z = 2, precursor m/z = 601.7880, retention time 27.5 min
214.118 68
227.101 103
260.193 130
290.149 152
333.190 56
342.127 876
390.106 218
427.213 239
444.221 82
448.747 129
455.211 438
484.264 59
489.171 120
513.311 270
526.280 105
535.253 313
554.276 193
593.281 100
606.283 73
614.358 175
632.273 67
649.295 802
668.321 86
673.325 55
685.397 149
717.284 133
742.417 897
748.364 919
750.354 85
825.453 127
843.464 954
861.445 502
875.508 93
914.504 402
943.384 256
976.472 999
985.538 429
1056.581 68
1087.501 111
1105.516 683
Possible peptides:
- PEDIVNC(cam)DLK (0.99)
Modifications: carbamidomethylation on C7 | Calculated mass: 1201.5649 Da | Precursor mass error: -2.9 ppm | Backbone bonds with an ion: 7 of 9 | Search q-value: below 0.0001
What each peak is:
m/z 976.472: y8+
m/z 748.364: y6+
m/z 342.127: b3+
m/z 649.295: y5+
m/z 1105.516: y9+
m/z 861.445: y7+
m/z 455.211: b4+
m/z 535.253: y4+
m/z 943.384: b8+
m/z 390.106: internal NC(cam)D
m/z 554.276: b5+
m/z 260.193: y2+
m/z 489.171: internal VNC(cam)D
m/z 1087.501: y9-H2O+
m/z 227.101: b2+
m/z 593.281: precursor-NH3++
m/z 668.321: b6+
m/z 214.118: internal VN
m/z 632.273: y5-NH3+

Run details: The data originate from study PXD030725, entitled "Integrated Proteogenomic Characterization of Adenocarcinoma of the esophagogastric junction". Organism(s): Homo sapiens. Conditions of this sample: material: esophagogastric junction tissue. Enzymatic digestion was performed using trypsin. The spectra were recorded on autoflex.